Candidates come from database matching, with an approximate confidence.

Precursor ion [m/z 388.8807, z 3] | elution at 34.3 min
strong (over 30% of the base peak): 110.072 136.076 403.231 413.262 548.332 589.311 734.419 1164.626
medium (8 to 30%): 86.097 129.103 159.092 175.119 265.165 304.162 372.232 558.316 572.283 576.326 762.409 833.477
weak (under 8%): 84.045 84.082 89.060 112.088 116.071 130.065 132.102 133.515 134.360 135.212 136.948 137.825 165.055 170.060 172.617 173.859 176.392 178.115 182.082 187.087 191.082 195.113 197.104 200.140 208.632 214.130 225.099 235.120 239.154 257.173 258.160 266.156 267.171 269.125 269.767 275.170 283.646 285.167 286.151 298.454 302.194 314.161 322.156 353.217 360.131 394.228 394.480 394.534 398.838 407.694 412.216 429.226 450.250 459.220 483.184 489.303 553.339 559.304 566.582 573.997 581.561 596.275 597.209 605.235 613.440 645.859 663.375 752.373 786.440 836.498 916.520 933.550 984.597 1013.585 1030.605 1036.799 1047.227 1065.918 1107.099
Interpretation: GRAKYWVER - 99%
Mods: none; Formula: C53H81N17O13; Share of listed intensity explained: 59%
Annotated peaks:
175.119	y1
304.162	y2
403.231	y3
589.311	y4
752.373	y5
214.130	b2
285.167	b3
413.262	b4
576.326	b5
762.409	b6
286.151	y2-H2O
572.283	y4-NH3
197.104	b2-NH3
558.316	b5-H2O
559.304	b5-NH3
257.173	a3
548.332	a5
1164.626	precursor
200.140	internal AK
84.045	imm. E-H2O
84.082	imm. K-NH3
112.088	imm. R-NH3
136.076	imm. Y
159.092	imm. W

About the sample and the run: Sample: Homo sapiens. Conditions of this sample: material: lung tumor tissue; clinical group: non-small cell lung carcinoma; extract: MHC class I immunoprecipitation (W6/32), eluted peptides. Take into account that no protease digestion was applied to these peptides. MS used: orbitrap.